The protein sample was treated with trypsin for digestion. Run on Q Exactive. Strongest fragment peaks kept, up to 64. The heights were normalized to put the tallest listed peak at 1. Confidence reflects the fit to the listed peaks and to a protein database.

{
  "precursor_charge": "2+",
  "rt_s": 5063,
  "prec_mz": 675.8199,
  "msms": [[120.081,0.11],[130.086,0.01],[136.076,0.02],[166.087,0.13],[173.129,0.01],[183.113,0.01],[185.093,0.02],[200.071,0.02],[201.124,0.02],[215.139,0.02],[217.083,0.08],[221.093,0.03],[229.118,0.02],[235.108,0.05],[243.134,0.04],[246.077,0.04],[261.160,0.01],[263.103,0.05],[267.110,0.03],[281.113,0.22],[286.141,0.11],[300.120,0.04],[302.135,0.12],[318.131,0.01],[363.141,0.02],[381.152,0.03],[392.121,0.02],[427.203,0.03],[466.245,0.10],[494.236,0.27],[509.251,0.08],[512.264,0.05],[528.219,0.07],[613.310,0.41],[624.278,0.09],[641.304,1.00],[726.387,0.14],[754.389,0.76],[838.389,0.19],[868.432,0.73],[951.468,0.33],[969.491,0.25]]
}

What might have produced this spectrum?
1. LNEHFLNTTDF	high

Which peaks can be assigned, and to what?
immonium F at 120.081; y1+ at 166.087; internal TD at 217.083; internal FL at 261.160; y2-H2O+ at 263.103; internal EH at 267.110; y2+ at 281.113; internal TTD-H2O at 300.120; internal TTD at 318.131; internal NEH-H2O at 363.141; internal NEH at 381.152; a4+ at 466.245; b4+ at 494.236; internal HFLN at 512.264; internal NEHF at 528.219; a5+ at 613.310; b5-NH3+ at 624.278; b5+ at 641.304; b6+ at 754.389; b7+ at 868.432; b8-H2O+ at 951.468

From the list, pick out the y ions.
y1 and y2.

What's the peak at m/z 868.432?
m/z 868.432 is identified as b7+, representing the first 7 residues (LNEHFLN), charge 1+.